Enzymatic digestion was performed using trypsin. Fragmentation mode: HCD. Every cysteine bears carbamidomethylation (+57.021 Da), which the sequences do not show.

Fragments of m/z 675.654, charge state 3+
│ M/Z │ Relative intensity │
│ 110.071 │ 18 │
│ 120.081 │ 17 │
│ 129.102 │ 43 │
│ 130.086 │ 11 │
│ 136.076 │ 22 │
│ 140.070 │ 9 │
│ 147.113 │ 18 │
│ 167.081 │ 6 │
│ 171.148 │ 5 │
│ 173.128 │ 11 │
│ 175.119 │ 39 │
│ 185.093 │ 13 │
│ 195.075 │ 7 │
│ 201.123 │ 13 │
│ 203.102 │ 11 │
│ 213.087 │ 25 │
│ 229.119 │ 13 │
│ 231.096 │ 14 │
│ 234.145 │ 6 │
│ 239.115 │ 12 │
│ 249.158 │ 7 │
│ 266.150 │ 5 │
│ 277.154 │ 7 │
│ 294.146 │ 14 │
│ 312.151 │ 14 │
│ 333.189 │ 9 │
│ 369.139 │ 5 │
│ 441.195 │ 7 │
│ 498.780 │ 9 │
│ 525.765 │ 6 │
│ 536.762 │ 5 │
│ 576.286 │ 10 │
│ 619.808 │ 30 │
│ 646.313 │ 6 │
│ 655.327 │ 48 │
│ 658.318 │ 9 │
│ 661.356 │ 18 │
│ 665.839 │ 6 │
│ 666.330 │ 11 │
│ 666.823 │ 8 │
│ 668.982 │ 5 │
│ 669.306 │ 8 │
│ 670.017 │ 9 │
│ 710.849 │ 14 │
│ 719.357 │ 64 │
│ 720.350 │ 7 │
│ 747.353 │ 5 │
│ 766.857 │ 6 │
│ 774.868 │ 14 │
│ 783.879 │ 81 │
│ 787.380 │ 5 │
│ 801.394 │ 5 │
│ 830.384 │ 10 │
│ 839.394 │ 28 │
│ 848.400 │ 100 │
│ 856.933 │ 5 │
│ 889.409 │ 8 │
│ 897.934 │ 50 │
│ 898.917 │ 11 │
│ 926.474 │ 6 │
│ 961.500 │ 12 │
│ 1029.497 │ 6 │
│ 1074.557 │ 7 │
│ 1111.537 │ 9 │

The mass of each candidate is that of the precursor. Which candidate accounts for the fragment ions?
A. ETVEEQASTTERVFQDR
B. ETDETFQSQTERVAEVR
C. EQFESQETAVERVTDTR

ETVEEQASTTERVFQDR (A).

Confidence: very high
Fragment matches: 120.08 is imm F, 173.13 is internal-TV-CO, 175.12 is y(1), 201.12 is internal-TV, 203.10 is a(2), 213.09 is b(2)-H2O, 229.12 is internal-VE, 231.10 is b(2), 312.15 is b(3)-H2O, 441.20 is b(4)-H2O, 525.77 is y(8)^2, 619.81 is y(10)^2, 655.33 is y(11)^2, 710.85 is y(12)-NH3^2, 719.36 is y(12)^2, 774.87 is y(13)-H2O^2, 783.88 is y(13)^2, 839.39 is y(14)-H2O^2, 848.40 is y(14)^2, 897.93 is y(15)^2